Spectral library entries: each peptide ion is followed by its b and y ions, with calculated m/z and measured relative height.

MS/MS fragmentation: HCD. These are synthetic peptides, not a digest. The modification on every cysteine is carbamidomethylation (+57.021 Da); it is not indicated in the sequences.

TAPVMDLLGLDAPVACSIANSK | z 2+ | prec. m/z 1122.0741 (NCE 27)
(147.113,21) = y1
(234.145,46) = y2
(270.145,54) = b3
(348.188,95) = y3
(369.213,87) = b4
(419.225,178) = y4
(500.254,66) = b5
(532.309,32) = y5
(615.281,71) = b6
(619.341,85) = y6
(728.365,181) = b7
(779.372,93) = y7
(841.449,177) = b8
(850.409,168) = y8
(898.470,89) = b9
(949.477,33) = y9
(1011.554,112) = b10
(1036.032,333) = y20^2
(1046.530,575) = y10
(1117.567,344) = y11
(1126.581,63) = b11
(1197.618,58) = b12
(1232.594,564) = y12
(1345.678,198) = y13
(1402.699,999) = y14
(1515.784,290) = y15
(1628.868,64) = y16
(1743.895,102) = y17
(1874.935,44) = y18

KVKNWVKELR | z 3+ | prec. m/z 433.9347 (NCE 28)
(175.119,74) = y1
(228.171,87) = b2
(273.174,112) = y4^2
(288.203,310) = y2
(322.708,48) = y5^2
(328.698,42) = b5^2
(356.266,11) = b3
(378.232,60) = b6^2
(415.748,40) = y6^2
(417.246,314) = y3
(442.279,42) = b7^2
(470.309,13) = b4
(472.769,173) = y7^2
(506.801,75) = b8^2
(536.817,819) = y8^2
(545.341,848) = y4
(563.343,8) = b9^2
(586.351,999) = y9^2
(644.409,143) = y5
(656.388,58) = b5
(755.456,52) = b6
(830.488,86) = y6
(944.531,119) = y7

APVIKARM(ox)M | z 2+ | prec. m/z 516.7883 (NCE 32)
(150.058,714) = y1
(169.097,630) = b2
(268.166,599) = b3
(326.667,77) = y5^2
(381.250,156) = b4
(383.209,257) = y6^2
(432.743,144) = y7^2
(453.195,71) = y3
(481.270,999) = y8^2
(524.232,472) = y4
(652.327,939) = y5
(765.411,931) = y6
(864.479,461) = y7

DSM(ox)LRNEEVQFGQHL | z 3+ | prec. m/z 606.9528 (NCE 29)
(132.102,510) = y1
(203.066,113) = b2
(269.161,592) = y2
(301.158,88) = y5^2
(350.102,96) = b3
(365.188,68) = y6^2
(431.690,131) = b7^2
(454.241,426) = y4
(496.211,201) = b8^2
(545.745,89) = b9^2
(601.309,999) = y5
(619.287,80) = b5
(678.836,103) = y11^2
(729.368,247) = y6
(735.378,126) = y12^2
(808.896,87) = y13^2
(828.436,215) = y7
(862.372,177) = b7
(991.415,532) = b8
(1090.483,164) = b9

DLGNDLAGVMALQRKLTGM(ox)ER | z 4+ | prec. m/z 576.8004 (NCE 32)
(175.119,87) = y1
(229.118,727) = b2
(286.140,107) = b3
(304.162,9) = y2
(305.137,5) = y5^2
(361.679,12) = y6^2
(400.183,184) = b4
(416.568,10) = y10^3
(425.726,4) = y7^2
(440.247,32) = y11^3
(451.197,5) = y3
(483.927,112) = y12^3
(503.777,36) = y8^2
(508.218,26) = y4
(515.210,37) = b5
(516.950,40) = y13^3
(535.957,157) = y14^3
(559.636,249) = y15^3
(567.806,94) = y9^2
(597.331,100) = y16^3
(609.266,63) = y5
(624.348,152) = y10^2
(635.673,96) = y17^3
(659.867,324) = y11^2
(667.680,6) = b19^3
(673.687,43) = y18^3
(692.694,277) = y19^3
(722.350,29) = y6
(725.387,628) = y12^2
(756.352,15) = b8
(774.921,142) = y13^2
(803.432,999) = y14^2
(838.950,886) = y15^2
(850.445,9) = y7
(895.492,140) = y16^2
(953.006,108) = y17^2

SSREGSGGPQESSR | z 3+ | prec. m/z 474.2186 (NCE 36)
(175.119,327) = y1
(262.151,38) = y2
(349.183,306) = y3
(352.172,219) = y6^2
(460.215,151) = b4
(478.226,593) = y4
(481.220,38) = y10^2
(604.269,67) = b6
(606.284,497) = y5
(661.290,147) = b7
(703.337,74) = y6
(718.311,999) = b8